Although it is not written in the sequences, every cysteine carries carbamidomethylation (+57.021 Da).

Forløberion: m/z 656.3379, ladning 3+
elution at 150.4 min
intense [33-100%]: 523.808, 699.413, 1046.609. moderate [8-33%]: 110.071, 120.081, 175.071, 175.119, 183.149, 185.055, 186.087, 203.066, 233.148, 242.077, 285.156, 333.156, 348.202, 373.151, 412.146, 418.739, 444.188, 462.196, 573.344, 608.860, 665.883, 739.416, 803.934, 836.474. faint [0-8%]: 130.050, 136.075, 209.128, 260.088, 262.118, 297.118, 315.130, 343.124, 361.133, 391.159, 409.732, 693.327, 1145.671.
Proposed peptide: [Acetyl]-DSGTSFNAVPLHPNTVLR (90%)
PTMs: acetylation on the N-terminus | Calculated mass: 1965.9908 Da | Mass error: +0.5 ppm | Bonds covered: 8 of 17 | From protein: Zymogen granule membrane protein 16 (ZG16, O60844) | Residues the ladder does not order: D1-S5, P10-L11, P13-L17
Fragment annotation: 110.071 is Imm-H; 120.081 is Imm-F; 130.050 is a1; 175.119 is y1; 186.087 is internal-NA; 262.118 is internal-FN; 285.156 is internal-NAV; 333.156 is internal-FNA; 348.202 is internal-PLH; 409.732 is y7-H2O++; 418.739 is y7++; 523.808 is y9++; 573.344 is y10++; 608.860 is y11++; 665.883 is y12++; 699.413 is y6; 739.416 is y13++; 836.474 is y7; 1046.609 is y9; 1145.671 is y10

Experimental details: Organism(s): Homo sapiens. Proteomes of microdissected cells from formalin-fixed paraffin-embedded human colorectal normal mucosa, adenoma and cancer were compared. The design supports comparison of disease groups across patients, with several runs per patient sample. The sample: material: colorectal tissue, microdissected cells (FFPE); clinical group: normal mucosa. The protease here was trypsin. Note that fragmentation was by HCD.